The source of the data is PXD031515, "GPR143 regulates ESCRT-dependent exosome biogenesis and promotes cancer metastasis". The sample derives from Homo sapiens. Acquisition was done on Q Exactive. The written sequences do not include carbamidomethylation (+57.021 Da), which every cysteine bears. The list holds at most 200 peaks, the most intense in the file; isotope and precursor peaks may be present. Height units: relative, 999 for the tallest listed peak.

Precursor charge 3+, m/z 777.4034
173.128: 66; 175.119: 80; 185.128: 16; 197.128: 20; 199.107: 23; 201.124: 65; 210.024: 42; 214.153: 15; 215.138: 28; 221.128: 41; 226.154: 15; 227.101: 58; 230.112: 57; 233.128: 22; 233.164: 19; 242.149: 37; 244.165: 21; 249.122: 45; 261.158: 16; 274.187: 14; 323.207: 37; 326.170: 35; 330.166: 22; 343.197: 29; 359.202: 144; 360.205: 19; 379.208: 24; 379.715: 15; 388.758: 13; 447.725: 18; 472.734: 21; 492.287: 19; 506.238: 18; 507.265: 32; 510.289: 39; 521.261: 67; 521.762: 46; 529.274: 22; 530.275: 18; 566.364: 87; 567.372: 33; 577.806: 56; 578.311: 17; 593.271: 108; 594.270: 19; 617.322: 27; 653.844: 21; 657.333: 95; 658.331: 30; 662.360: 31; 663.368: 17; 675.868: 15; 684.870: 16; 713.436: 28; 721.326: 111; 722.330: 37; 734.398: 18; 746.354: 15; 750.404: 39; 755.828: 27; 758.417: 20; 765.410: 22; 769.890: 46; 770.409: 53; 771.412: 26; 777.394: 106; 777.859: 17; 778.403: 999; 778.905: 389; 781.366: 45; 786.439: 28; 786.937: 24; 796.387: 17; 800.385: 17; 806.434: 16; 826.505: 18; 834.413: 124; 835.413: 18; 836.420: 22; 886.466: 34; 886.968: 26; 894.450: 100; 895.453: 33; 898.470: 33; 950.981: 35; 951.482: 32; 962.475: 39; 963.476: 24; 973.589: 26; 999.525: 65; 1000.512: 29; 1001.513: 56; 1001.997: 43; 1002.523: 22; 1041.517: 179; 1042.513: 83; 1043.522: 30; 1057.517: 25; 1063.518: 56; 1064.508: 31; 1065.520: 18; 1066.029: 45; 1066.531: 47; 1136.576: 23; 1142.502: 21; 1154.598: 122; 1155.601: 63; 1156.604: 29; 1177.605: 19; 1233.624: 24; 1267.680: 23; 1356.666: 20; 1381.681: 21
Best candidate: LQHICELFIITQLQSM[+15.9949]PSR
Confidence: very high, 99%
Next best: none
Mods: oxidation on M16 | Theoretical neutral mass: 2329.1923 Da | Precursor mass error: -1.7 ppm | Share of listed intensity explained: 45% | Bond coverage: 15 of 18 | Organism: Homo sapiens | Stretches of unproven order: L1-Q2, C5-E6, P17-S18
Annotation: y1 at 175.119; y3 at 359.202; y4 at 506.238; y5 at 593.271; y6 at 721.326; y7 at 834.413; y8 at 962.475; y9 at 1063.518; b2 at 242.149; b3 at 379.208; b4 at 492.287; b6 at 781.366; b7 at 894.450; b7^2 at 447.725; b8 at 1041.517; b8^2 at 521.261; b9 at 1154.598; b9^2 at 577.806; b10 at 1267.680; b11^2 at 684.870; y5-CH4SO at 529.274; y6-CH4SO at 657.333; y7-CH4SO at 770.409; y8-CH4SO at 898.470; y8-H2O^2 at 472.734; y9-CH4SO at 999.525; b9-H2O at 1136.576; b11-H2O^2 at 675.868; a2 at 214.153; precursor^3 at 777.394; internal-IT-H2O at 197.128; internal-IT at 215.138; internal-TQ at 230.112; internal-LF-CO at 233.164; internal-LF at 261.158; internal-ITQ at 343.197; y3 13C at 360.205; b8^2 13C at 521.762; b9^2 13C at 578.311; y5 13C at 594.270; y6-CH4SO 13C at 658.331; y6 13C at 722.330; y7-CH4SO 13C at 771.412; y7 13C at 835.413; b7 13C at 895.453; y8 13C at 963.476; y9-CH4SO 13C at 1000.512; b8 13C at 1042.513; b8 13C2 at 1043.522; y9 13C at 1064.508; y9 13C2 at 1065.520; b9 13C at 1155.601; b9 13C2 at 1156.604